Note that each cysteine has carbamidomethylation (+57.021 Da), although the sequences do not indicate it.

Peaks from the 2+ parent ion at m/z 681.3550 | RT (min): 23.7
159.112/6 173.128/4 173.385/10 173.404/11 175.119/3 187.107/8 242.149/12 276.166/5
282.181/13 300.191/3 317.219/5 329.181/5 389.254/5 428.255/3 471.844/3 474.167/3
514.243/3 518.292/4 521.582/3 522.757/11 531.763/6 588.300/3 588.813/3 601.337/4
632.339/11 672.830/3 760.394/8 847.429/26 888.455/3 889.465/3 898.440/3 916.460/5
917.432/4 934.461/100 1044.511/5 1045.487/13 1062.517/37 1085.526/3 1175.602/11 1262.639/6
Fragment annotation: 175.119 y1 +R | 276.166 y2 +T | 389.254 y3 +L | 518.292 y4 +E | 632.339 y5 +N | 760.394 y6 +Q | 847.429 y7 +S | 934.461 y8 +S | 1062.517 y9 +Q | 531.763 y9++ | 1175.602 y10 +L | 588.300 y10++ | 1262.639 y11 +S | 187.107 b2 +VS | 300.191 b3 +L | 428.255 b4 +Q | 916.460 y8-H2O | 917.432 y8-NH3 | 1044.511 y9-H2O | 1045.487 y9-NH3 | 522.757 y9-H2O++ | 282.181 b3-H2O | 159.112 a2 | 672.830 prec-NH3++ | 242.149 LQ internal | 329.181 SLQ internal
Matches: {"VSLQSSQNELTR": "99%"}
Mods: none; Molecular formula: C55H96N18O22; Matched intensity: 84%; Backbone bonds with an ion: 11 of 11; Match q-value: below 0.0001; Source protein: NADH-quinone oxidoreductase (nqo3, A0A0D8FYQ4); Position in protein: 238-249; Observed mass: 1360.695 Da; Cleavage: one end was not made by the enzyme; Stretches of unproven order: none

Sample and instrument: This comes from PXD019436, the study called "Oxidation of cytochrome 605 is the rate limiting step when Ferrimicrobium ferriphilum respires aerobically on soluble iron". The analysed material came from Ferrimicrobium acidiphilum DSM 19497. Experimental condition: run type: fraction series; strain: DSM 19497; material: cells; fraction: basic reverse phase fraction 06. Enzymatic digestion was performed using trypsin. Setup: Orbitrap Fusion, HCD.